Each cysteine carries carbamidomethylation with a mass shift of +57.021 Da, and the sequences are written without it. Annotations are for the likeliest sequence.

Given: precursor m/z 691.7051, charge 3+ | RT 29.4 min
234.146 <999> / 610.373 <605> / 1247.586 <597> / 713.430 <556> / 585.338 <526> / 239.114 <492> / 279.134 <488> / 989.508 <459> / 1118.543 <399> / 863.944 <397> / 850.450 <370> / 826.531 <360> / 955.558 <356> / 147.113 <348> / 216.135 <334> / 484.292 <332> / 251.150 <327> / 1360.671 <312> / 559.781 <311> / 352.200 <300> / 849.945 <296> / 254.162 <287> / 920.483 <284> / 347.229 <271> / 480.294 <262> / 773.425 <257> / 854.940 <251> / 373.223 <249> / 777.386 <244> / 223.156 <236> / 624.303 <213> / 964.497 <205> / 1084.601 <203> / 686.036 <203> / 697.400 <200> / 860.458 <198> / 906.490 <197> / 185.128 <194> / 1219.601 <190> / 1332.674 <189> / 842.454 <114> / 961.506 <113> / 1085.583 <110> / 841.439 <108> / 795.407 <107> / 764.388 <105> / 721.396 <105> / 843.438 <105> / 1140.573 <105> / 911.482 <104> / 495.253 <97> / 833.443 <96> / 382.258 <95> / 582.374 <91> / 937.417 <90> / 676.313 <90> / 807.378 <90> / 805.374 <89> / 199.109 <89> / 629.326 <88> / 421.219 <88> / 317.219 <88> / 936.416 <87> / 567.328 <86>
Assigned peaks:
mz,ion
147.113,y1 +K
234.146,y2 +S
347.229,y3 +I
484.292,y4 +H
585.338,y5 +T
713.430,y6 +K
826.531,y7 +L
955.558,y8 +E
1084.601,y9 +E
254.162,b2 +RP
382.258,b3 +K
610.373,b5 +VE
773.425,b6 +Y
860.458,b7 +S
989.508,b8 +E
495.253,b8²⁺
1118.543,b9 +E
559.781,b9²⁺
1247.586,b10 +E
624.303,b10²⁺
1360.671,b11 +L
795.407,b13²⁺ +KT
863.944,b14²⁺ +H
920.483,b15²⁺ +I
216.135,y2-H2O
567.328,y5-H2O
842.454,b7-H2O
843.438,b7-NH3
854.940,b14-H2O²⁺
911.482,b15-H2O²⁺
582.374,a5
961.506,a8
1219.601,a10
1332.674,a11
686.036,precursor-NH3³⁺
223.156,HI-CO internal
239.114,TH internal
251.150,HI internal
352.200,THI internal
480.294,LKTH internal
Best hit: RPKVEYSEEELKTHISK
Assignment confidence: near certain, 99%
Modifications: none; Monoisotopic mass: 2072.0902 Da; Mass error: +1.6 ppm; Intensity explained: 76%; Backbone bonds with an ion: 14 of 16; Species: Homo sapiens; Observed mass: 2072.093 Da

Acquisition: The sample is from Homo sapiens. Proteins were digested with trypsin. Fragment ions were generated by HCD.